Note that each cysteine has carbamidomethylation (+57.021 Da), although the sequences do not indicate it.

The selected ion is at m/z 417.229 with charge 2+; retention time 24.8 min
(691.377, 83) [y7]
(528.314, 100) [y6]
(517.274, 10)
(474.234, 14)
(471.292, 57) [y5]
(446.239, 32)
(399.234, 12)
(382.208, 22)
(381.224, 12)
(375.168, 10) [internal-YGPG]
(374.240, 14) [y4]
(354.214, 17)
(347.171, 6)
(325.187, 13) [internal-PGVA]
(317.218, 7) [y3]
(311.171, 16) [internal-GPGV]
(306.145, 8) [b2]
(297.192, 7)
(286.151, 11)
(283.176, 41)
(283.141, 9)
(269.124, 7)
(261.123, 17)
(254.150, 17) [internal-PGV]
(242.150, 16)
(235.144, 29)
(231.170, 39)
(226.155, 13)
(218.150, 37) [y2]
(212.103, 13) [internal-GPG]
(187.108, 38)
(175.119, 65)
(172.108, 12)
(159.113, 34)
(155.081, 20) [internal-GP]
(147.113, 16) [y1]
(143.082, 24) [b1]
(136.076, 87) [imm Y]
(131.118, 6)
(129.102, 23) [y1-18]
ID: [Carbamyl]-VYGPGVAK
Assignment confidence: very high
Lower-ranked matches: none
Modifications: carbamylation on the N-terminus | Chemical formula: C38H60N10O11 | Intensity explained: 54% | Protein: Filamin-A (FLNA, P21333) | Taxon: Homo sapiens | Precursor neutral mass: 832.443 Da | Stretches of unproven order: none

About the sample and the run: This one is from Homo sapiens. Conditions of this sample: clinical group: histologically normal; time: adult; material: monocytes; extract: basic reversed-phase peptide fractionation; method: basic reversed-phase fractionation, LTQ Orbitrap Elite; fraction: 23. enzyme=trypsin. Fragment ions were generated by HCD.